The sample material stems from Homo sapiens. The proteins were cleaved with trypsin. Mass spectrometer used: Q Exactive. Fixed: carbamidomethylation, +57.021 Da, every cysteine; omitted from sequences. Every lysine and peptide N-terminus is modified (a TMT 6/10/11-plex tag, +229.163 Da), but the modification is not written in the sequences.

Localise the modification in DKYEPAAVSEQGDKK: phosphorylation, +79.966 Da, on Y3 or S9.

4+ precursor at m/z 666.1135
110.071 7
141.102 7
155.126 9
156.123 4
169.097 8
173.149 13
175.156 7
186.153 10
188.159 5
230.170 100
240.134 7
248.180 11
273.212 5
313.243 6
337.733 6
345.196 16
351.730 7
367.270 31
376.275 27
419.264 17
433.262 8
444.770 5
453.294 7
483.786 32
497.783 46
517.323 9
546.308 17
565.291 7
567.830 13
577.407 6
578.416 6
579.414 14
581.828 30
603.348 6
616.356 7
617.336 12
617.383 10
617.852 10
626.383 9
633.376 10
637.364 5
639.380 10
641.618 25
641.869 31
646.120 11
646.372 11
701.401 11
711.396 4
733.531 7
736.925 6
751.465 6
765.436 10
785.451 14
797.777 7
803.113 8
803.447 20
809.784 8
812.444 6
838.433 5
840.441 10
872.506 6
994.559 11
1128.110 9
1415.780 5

S9 carries the modification: DKYEPAAVS[Phospho]EQGDKK. The ions b4++ at 497.783, b5++ at 546.308 and b6++ at 581.828 fit S9 and not Y3.

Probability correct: 0.99
Ion assignments:
| m/z | ion |
|---|---|
| 230.170 | whole tag |
| 240.134 | internal PAA |
| 345.196 | b1+ |
| 351.730 | b2++ |
| 367.270 | y2++ |
| 376.275 | y1+ |
| 433.262 | b3++ |
| 453.294 | y4++ |
| 497.783 | b4++ |
| 517.323 | y5++ |
| 546.308 | b5++ |
| 581.828 | b6++ |
| 616.356 | y7-H3PO4++ |
| 641.618 | parent-H3PO4++++ |
| 641.869 | parent-H3PO4++++ isotope |
| 733.531 | y2+ |
| 736.925 | y10-H3PO4++ |
| 785.451 | y11-H3PO4++ |
| 994.559 | b4+ |